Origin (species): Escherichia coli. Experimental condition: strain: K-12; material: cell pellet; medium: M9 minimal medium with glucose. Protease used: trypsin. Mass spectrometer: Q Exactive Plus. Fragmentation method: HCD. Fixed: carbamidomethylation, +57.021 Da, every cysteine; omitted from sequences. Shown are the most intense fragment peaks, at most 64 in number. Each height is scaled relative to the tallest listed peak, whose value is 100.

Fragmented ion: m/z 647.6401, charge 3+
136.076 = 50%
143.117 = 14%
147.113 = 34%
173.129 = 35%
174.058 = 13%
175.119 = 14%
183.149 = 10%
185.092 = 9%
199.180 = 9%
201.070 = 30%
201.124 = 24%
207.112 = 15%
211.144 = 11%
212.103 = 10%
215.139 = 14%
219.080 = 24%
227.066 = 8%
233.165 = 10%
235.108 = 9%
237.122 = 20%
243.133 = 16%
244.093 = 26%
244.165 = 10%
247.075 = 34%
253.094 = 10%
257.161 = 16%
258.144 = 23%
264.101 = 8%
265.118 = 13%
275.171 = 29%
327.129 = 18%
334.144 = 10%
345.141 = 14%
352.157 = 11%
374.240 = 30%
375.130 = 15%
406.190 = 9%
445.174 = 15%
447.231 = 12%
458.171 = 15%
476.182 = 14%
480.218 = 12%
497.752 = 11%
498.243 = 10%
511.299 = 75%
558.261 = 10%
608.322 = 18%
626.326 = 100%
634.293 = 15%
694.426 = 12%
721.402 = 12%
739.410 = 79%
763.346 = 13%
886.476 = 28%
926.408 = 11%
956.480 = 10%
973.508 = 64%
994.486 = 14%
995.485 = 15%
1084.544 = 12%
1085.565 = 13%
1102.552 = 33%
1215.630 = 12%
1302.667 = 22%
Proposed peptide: MDQTYSLESFLN[Deamidated]HVQK (0.99)
Chemical formula: C85H129N21O29S
Calculated monoisotopic mass: 1939.8986 Da
Precursor error: -0.1 ppm
Explained intensity: 73%
Bond coverage: 14 of 15
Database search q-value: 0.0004
Protein: NADP-specific glutamate dehydrogenase (gdhA, P00370)
Location: 1-16
Organism: Escherichia coli
Precursor neutral mass: 1939.898 Da
Fragment assignments: 626.326 [y5] | 739.410 [y6] | 511.299 [y4] | 973.508 [y8] | 136.076 [imm Y] | 173.129 [internal SL-CO] | 147.113 [y1] | 247.075 [b2] | 1102.552 [y9] | 374.240 [y3] | 275.171 [y2] | 886.476 [y7] | 244.093 [internal DQ] | 219.080 [a2] | 201.124 [internal SL] | 258.144 [y2-NH3] | 1302.667 [y11] | 237.122 [internal TY-CO] | 608.322 [y10++] | 327.129 [internal DQT-H2O] | 243.133 [internal LE] | 257.161 [y2-H2O] | 207.112 [internal SF-CO] | 458.171 [b4-H2O] | 375.130 [b3] | 345.141 [internal DQT] | 215.139 [internal LE-CO] | 476.182 [b4] | 265.118 [internal TY] | 480.218 [internal N[Deamidated]HVQ] | 1215.630 [y10] | 1084.544 [y9-H2O] | 956.480 [y8-NH3] | 253.094 [internal N[Deamidated]H] | 235.108 [internal SF]